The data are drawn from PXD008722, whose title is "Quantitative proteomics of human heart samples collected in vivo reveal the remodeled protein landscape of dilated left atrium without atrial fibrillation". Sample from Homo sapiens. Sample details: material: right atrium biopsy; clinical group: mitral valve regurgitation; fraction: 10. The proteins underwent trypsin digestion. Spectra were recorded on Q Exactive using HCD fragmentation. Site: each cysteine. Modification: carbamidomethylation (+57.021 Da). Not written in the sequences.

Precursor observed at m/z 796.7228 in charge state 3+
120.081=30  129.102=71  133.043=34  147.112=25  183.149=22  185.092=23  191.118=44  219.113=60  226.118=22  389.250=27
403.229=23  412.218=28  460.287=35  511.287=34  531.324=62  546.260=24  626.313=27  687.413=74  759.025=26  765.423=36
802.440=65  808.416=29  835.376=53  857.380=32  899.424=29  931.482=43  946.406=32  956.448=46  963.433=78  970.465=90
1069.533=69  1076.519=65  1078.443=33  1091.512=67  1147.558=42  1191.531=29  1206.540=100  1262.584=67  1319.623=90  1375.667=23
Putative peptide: IPSLNVDCAVLDCEDGVAANKK
Assignment confidence: near certain
Mods: only the fixed ones; Chemical formula: C99H166N28O36S2; Calculated mass: 2387.1461 Da; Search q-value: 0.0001; Organism: Homo sapiens
Peak identities: y1-H2O 129.102 | Imm-C(cam) 133.043 | y1 147.112 | a2 183.149 | PS internal 185.092 | y3 389.250 | PSLN internal 412.218 | y4 460.287 | PSLNV internal 511.287 | y5 531.324 | y10^2 546.260 | PSLNVD internal 626.313 | y7 687.413 | y21^3 759.025 | y8 802.440 | b8 899.424 | y9 931.482 | b9 970.465 | b10 1069.533 | y10 1091.512 | y11 1206.540 | y12 1319.623